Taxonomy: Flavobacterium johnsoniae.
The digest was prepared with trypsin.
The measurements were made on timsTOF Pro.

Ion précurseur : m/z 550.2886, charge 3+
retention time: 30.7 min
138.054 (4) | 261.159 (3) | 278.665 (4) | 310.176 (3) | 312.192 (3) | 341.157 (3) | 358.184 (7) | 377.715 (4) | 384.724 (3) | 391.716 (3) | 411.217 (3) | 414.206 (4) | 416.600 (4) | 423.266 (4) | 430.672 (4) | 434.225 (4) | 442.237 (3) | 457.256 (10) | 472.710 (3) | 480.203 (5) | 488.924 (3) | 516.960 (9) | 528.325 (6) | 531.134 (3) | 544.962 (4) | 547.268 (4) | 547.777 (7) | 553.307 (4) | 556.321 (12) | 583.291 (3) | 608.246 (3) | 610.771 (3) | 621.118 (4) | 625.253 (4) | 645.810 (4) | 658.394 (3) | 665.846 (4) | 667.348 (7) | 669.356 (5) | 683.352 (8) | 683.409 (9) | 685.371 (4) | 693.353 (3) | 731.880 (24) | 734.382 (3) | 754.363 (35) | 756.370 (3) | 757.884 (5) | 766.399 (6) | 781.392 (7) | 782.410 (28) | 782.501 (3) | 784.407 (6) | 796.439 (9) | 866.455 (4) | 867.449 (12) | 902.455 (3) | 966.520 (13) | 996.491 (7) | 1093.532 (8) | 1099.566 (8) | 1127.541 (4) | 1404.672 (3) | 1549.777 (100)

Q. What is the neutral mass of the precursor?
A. The m/z less the proton mass (1.00728), all multiplied by 3, is 1647.844 Da.

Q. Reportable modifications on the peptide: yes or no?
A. No modifications to list.

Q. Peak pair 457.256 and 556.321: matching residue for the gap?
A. They sit 99.065 apart, and that matches valine (V) (residue mass 99.068).

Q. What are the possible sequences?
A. VSNRVPEISDELYK [almost certain]

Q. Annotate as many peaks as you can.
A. 310.176 = y2+, 423.266 = y3+, 754.363 = y6+, 867.449 = y7+, 434.225 = y7++, 996.491 = y8+, 1093.532 = y9+, 547.268 = y9++, 731.880 = y12++, 1549.777 = y13+, 457.256 = b4+, 556.321 = b5+, 278.665 = b5++, 782.410 = b7+, 391.716 = b7++, 665.846 = y11-H2O++, 766.399 = y13-H2O++, 528.325 = a5+, 358.184 = internal SNR

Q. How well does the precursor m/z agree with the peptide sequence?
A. Calculation gives m/z 550.2895, hence an error of -1.7 ppm.